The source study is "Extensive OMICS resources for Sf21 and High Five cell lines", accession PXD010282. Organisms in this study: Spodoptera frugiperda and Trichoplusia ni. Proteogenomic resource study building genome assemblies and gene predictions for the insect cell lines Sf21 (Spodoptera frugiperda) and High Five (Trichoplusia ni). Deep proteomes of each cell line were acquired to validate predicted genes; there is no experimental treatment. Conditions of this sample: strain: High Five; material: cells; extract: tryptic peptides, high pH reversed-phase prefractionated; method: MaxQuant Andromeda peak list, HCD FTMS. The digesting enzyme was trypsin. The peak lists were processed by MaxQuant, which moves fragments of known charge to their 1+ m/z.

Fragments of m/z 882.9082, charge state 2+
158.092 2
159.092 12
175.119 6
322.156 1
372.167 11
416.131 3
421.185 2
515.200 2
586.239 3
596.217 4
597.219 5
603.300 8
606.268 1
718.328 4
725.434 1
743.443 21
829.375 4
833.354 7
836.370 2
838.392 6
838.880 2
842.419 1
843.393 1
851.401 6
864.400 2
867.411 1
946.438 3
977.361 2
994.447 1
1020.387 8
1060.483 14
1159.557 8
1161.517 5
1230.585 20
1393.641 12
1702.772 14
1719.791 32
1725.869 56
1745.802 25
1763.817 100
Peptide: NAWYAVNLDDGGWQR
ID confidence: 99%
Mods: none; Molecular formula: C79H109N23O24; Calculated mass: 1763.8016 Da; Precursor error: +0.2 ppm; Intensity explained: 26%; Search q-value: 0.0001; Neutral mass: 1763.802 Da
Marked peaks:
158.092 → a(2)
159.092 → W immonium
175.119 → y(1)
372.167 → b(3)
421.185 → internal-AWY
603.300 → y(5)
606.268 → b(5)
718.328 → y(6)
833.354 → y(7)
946.438 → y(8)
1060.483 → y(9)
1159.557 → y(10)
1230.585 → y(11)
1393.641 → y(12)